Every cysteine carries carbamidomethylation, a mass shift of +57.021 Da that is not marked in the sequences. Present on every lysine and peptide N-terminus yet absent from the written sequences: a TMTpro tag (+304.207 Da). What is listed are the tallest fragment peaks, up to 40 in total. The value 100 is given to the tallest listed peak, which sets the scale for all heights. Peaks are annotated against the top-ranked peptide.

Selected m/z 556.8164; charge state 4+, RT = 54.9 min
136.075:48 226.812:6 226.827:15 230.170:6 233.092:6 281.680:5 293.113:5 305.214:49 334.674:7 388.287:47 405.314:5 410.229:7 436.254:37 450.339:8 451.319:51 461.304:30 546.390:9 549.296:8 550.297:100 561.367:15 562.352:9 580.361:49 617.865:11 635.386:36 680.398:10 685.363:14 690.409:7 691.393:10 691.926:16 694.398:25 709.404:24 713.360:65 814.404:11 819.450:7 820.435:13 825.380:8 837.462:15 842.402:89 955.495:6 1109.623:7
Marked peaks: y1 (451.319); y2 (580.361); y3 (709.404); y4 (837.462); y5^2 (635.386); y6^2 (691.926); b1 (436.254); b2 (550.297); b3 (713.360); b4 (842.402); b5 (955.495); b6^2 (694.398); y2-H2O (562.352); y2-H2O^2 (281.680); y3-H2O (691.393); y4-H2O (819.450); y4-NH3 (820.435); y4-H2O^2 (410.229); b4-NH3 (825.380); a3 (685.363); a4 (814.404); int. YE (293.113); int. IK (546.390); int. KQ (561.367); int. KQE (690.409); Y immonium (136.075); intact tag (305.214)
Proposed sequence: MNYEIKQEEK (prob. 0.99)
Modifications: only the fixed ones | Calculated monoisotopic mass: 2223.2391 Da | Mass error: -1.2 ppm | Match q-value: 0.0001 | Neutral mass: 2223.236 Da | Stretches of unproven order: none

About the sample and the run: Protease used: trypsin. Instrument: Orbitrap Fusion Lumos.